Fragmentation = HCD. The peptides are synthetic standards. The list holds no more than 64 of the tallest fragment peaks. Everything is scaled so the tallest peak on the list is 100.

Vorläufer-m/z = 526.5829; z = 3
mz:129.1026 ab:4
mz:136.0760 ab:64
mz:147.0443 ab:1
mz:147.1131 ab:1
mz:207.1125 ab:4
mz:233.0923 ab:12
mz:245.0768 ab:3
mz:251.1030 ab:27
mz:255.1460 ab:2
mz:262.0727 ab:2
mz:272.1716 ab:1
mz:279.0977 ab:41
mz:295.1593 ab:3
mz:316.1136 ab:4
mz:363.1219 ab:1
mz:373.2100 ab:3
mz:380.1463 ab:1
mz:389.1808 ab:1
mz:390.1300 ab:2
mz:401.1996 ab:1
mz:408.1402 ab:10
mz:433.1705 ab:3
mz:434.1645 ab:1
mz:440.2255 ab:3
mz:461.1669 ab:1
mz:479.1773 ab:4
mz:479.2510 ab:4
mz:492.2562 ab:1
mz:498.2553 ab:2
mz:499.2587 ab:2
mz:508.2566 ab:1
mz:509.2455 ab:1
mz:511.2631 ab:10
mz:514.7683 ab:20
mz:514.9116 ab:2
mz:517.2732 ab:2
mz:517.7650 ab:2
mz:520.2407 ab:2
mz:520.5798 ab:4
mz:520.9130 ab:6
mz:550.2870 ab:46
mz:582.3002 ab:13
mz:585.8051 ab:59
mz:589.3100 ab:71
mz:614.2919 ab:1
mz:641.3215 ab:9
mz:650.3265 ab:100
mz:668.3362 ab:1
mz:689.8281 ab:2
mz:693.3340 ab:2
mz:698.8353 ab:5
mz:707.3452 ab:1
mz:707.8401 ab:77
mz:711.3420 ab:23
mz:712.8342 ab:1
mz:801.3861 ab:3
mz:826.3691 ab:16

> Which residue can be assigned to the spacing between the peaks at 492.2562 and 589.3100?
The spacing comes out at 97.0538. That corresponds to proline (P), residue mass 97.0528.

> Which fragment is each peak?
272.1716 [y2] | 492.2562 [y4] | 589.3100 [y5] | 295.1593 [y5++] | 801.3861 [y7] | 401.1996 [y7++] | 479.2510 [y8++] | 514.7683 [y9++] | 550.2870 [y10++] | 585.8051 [y11++] | 650.3265 [y12++] | 707.8401 [y13++] | 279.0977 [b2] | 408.1402 [b3] | 479.1773 [b4] | 389.1808 [b7++] | 255.1460 [y2-NH3] | 641.3215 [y12-H2O++] | 698.8353 [y13-H2O++] | 390.1300 [b3-H2O] | 461.1669 [b4-H2O] | 251.1030 [a2] | 380.1463 [a3] | 520.5798 [prec-H2O+++] | 520.9130 [prec-NH3+++] | 245.0768 [internal DE] | 316.1136 [internal DEA] | 433.1705 [internal DPGY] | 440.2255 [internal ARPD] | 136.0760 [immonium Y]

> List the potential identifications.
YDEAAARPDPGYPR [confident, 99%]

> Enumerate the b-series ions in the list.
b2, b3, b4 and b7.

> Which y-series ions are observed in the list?
y2, y4, y5, y7, y8, y9, y10, y11, y12 and y13.